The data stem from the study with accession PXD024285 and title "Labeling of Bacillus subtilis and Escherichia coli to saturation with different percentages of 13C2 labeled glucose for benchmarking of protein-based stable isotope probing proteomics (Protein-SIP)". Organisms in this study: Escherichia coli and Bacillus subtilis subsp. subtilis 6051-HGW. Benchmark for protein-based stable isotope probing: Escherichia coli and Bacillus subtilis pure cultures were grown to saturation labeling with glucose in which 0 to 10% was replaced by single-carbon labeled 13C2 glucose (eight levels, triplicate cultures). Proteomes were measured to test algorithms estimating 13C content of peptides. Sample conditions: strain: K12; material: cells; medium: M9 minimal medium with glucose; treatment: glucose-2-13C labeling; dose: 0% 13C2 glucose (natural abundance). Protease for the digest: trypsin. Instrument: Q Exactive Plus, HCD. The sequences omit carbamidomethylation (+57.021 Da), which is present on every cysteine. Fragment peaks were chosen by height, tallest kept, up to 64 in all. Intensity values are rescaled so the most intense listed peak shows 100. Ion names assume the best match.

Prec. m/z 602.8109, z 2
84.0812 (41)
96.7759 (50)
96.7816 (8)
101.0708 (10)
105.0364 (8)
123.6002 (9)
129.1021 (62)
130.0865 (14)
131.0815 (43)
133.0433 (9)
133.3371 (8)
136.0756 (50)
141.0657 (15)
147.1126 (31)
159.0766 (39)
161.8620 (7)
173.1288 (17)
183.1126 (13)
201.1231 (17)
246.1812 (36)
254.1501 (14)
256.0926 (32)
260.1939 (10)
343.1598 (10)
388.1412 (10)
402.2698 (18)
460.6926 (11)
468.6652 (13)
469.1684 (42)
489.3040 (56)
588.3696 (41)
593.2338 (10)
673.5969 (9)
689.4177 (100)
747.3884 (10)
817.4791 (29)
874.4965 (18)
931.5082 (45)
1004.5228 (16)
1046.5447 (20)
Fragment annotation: {"689.4177": "y7", "129.1021": "y1-H2O", "489.3040": "y5", "931.5082": "y10", "131.0815": "a2", "588.3696": "y6", "84.0812": "imm K-NH3", "159.0766": "b2", "246.1812": "y2", "256.0926": "b3-H2O", "147.1126": "y1", "817.4791": "y8", "1046.5447": "y11", "874.4965": "y9", "402.2698": "y4", "201.1231": "TV internal", "173.1288": "TV-CO internal", "141.0657": "b2-H2O", "130.0865": "y1-NH3", "183.1126": "TV-H2O internal", "101.0708": "imm Q", "388.1412": "b5"}
Best candidate: ASDGGQTVSGVVK
How sure: very high, 99%
Alternative assignments: none in contention
PTMs: none
Calculated mass: 1203.6095 Da
Precursor error: -1.9 ppm
Intensity explained: 71%
Backbone bonds with an ion: 10 of 12
Species: Escherichia coli
Order not fixed by the main ion series: A1-S2, G10-V11